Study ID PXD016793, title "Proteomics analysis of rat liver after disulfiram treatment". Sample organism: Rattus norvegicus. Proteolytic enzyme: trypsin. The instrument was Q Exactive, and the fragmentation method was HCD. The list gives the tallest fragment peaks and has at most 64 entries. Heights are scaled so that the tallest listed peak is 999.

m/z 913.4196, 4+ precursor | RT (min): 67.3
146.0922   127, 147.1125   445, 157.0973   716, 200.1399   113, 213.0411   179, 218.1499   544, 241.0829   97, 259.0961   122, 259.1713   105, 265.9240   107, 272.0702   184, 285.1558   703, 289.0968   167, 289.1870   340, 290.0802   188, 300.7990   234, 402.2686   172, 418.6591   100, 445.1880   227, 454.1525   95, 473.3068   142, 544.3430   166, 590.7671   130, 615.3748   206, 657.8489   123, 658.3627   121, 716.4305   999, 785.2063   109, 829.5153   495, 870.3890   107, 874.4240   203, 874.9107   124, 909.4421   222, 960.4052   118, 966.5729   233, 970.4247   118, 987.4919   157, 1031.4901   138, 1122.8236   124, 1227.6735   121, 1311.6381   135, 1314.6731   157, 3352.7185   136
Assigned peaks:
mz,ion
147.1125,y_1
218.1499,y_2
289.1870,y_3
402.2686,y_4
473.3068,y_5
544.3430,y_6
615.3748,y_7
716.4305,y_8
829.5153,y_9
966.5729,y_10
1227.6735,y_13
657.8489,y_14^2
909.4421,y_19^2
987.4919,y_21^2
157.0973,b_2
285.1558,b_3
445.1880,b_4
200.1399,y_2-H2O
272.0702,internal C(+57.02)E-H2O
289.0968,internal QC(+57.02)
290.0802,internal C(+57.02)E
Candidates, best first:
1. GVQC(+57.02)EEEEEEKKDSGVASTEDSSSSHITAAALAAK: 0.99
Modified residues: carbamidomethylation on C4; Elemental formula: C147H240N42O64S; Theoretical neutral mass: 3649.6537 Da; Explained intensity: 70%; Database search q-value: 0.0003; Protein match: Gephyrin (Gphn, Q03555); Protein positions: 222-256; Precursor neutral mass: 3649.649 Da; Residues the ladder does not order: G1-V2, E5-S14, G15-V16, A17-D21